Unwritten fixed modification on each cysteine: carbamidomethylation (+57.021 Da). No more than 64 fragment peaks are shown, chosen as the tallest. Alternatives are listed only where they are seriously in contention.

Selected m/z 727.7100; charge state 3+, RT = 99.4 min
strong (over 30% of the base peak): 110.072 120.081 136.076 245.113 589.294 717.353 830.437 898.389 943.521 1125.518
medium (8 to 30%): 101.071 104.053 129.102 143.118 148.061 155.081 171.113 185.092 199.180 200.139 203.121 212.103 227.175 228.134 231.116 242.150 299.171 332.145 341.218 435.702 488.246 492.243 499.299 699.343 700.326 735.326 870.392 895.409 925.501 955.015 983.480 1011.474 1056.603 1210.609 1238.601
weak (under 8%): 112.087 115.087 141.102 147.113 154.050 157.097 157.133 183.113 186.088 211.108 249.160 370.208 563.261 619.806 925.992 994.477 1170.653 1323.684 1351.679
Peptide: MVSRCTYLNILLQTRSPE, secure
PTMs: only the fixed ones
Precursor error: -0.0 ppm
Source protein: Serine/threonine-protein phosphatase 1 regulatory subunit 10 (PPP1R10, Q96QC0)
Taxon: Homo sapiens
Measured neutral mass: 2180.108 Da
Order not shown by the fragments: M1-V2, S3-T6
Fragment ions: y1 +E = 148.061, y2 +P = 245.113, y3 +S = 332.145, y4 +R = 488.246, y5 +T = 589.294, y6 +Q = 717.353, y7 +L = 830.437, y8 +L = 943.521, y9 +I = 1056.603, y10 +N = 1170.653, b2 +MV = 231.116, b6 = 735.326, b7 +Y = 898.389, b8 +L = 1011.474, b9 +N = 1125.518, b9^2 = 563.261, b10 +I = 1238.601, b10^2 = 619.806, b11 +L = 1351.679, y6-H2O = 699.343, y6-NH3 = 700.326, a2 = 203.121, a7 = 870.392, a8 = 983.480, a10 = 1210.609, a11 = 1323.684, internal SP-CO = 157.097, internal SP = 185.092, internal IL-CO = 199.180, internal LN-CO = 200.139, internal IL = 227.175, internal LN = 228.134, internal LQ = 242.150, internal LNI = 341.218, internal TYLN = 492.243, internal LQTR = 499.299, immonium Q = 101.071, immonium M = 104.053, immonium R-NH3 = 112.087, immonium Y = 136.076

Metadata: In terms of species, the sample is from Homo sapiens. Recorded for this sample: material: cells; method: Q Exactive LC-MS/MS. Fragmentation mode: HCD.